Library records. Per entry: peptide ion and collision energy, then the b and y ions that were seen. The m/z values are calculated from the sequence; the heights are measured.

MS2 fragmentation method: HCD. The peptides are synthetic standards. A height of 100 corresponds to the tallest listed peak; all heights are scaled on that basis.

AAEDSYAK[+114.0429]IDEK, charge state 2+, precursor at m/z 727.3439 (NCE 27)
143.081 46 b2
147.113 25 y1
272.124 18 b3
276.155 32 y2
387.151 21 b4
391.182 37 y3
474.183 12 b5
490.756 5 y7++
504.266 44 y4
534.272 10 y8++
591.786 9 y9++
637.246 11 b6
656.307 32 y10++
691.825 20 y11++
708.284 8 b7
746.404 56 y5
817.441 100 y6
950.421 13 b8
980.505 64 y7
1063.505 11 b9
1067.537 64 y8
1178.532 10 b10
1182.564 66 y9
1307.575 6 b11
1311.606 28 y10

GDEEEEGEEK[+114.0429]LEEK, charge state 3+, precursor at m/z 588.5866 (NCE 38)
147.113 88 y1
173.056 87 b2
276.155 83 y2
302.098 18 b3
405.198 68 y3
518.282 100 y4
538.267 12 y8++
760.420 63 y5
889.463 45 y6
1018.505 25 y7
1075.527 57 y8
1204.569 20 y9

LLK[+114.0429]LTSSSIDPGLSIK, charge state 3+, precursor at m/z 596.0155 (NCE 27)
147.113 3 y1
227.175 10 b2
260.197 1 y2
307.697 23 y6++
347.229 5 y3
365.211 6 y7++
385.742 1 b6++
421.753 2 y8++
465.269 2 y9++
469.313 8 b3
472.774 2 b8++
517.334 6 y5
582.397 6 b4
586.830 3 b10++
602.825 1 y12++
614.387 100 y6
683.445 6 b5
729.414 61 y7
770.477 6 b6
780.436 15 y14++
836.978 3 y15++
842.498 18 y8
857.509 6 b7
929.530 14 y9
944.541 17 b8
1016.562 5 y10
1057.625 1 b9
1103.594 3 y11
1172.652 3 b10
1204.642 3 y12

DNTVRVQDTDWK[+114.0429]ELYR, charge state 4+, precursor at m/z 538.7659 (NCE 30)
175.119 21 y1
230.077 25 b2
331.125 7 b3
338.182 28 y2
411.727 15 y5++
451.266 40 y3
504.767 36 y6++
515.252 4 b9++
562.280 9 y7++
574.957 11 y12+++
580.309 100 y4
607.980 14 y13+++
612.804 11 y8++
641.662 31 y14+++
665.805 4 b11++
670.318 5 y9++
822.447 27 y5
1008.526 6 y6
1123.553 4 y7
1144.523 3 b10

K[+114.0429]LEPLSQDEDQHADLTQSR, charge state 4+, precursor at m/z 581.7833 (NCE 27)
175.119 2 y1
243.140 1 b3++
262.151 3 y2
291.666 4 b4++
348.208 4 b5++
356.229 9 b2
390.210 7 y3
391.724 8 b6++
464.236 8 y8++
472.211 1 y12+++
485.272 35 b3
491.257 8 y4
514.897 4 y13+++
528.265 8 y9++
543.908 5 y14+++
577.788 9 b9++
582.325 54 b4
585.779 16 y10++
604.341 9 y5
613.954 8 y16+++
650.300 26 y11++
695.409 44 b5
707.813 100 y12++
719.368 14 y6
771.843 24 y13++
782.441 11 b6
790.405 17 y7
815.359 66 y14++
871.901 2 y15++
910.499 2 b7
920.427 3 y16++
927.464 9 y8
1055.523 3 y9
1170.550 2 y10

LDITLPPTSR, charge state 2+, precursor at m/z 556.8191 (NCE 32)
175.119 2 y1
229.118 9 b2
279.156 6 y5++
342.202 5 b3
443.250 11 b4
460.251 4 y4
557.304 100 y5
670.388 13 y6
771.436 23 y7
884.520 5 y8
999.547 3 y9

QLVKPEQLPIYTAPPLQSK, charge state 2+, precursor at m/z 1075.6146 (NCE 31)
147.113 2 y1
234.145 6 y2
242.150 24 b2
341.218 25 b3
362.203 5 y3
469.313 1 b4
572.340 12 y5
655.379 1 b11++
669.393 100 y6
695.409 3 b6
740.430 12 y7
823.467 2 b7
841.478 9 y8
905.509 8 y16++
936.551 7 b8
955.043 1 y17++
1004.541 6 y9
1146.688 1 b10
1214.678 21 y11
1327.762 3 y12
1410.799 1 b12
1455.821 1 y13
1481.836 5 b13
1681.916 16 y15

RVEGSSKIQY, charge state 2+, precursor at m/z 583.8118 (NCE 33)
182.081 9 y1
256.177 2 b2
310.140 29 y2
372.704 6 b7++
385.219 12 b3
423.224 5 y3
429.246 32 b8++
442.241 4 b4
493.275 37 b9++
529.273 25 b5
551.319 2 y4
616.305 50 b6
744.400 100 b7
782.404 1 y7
857.484 62 b8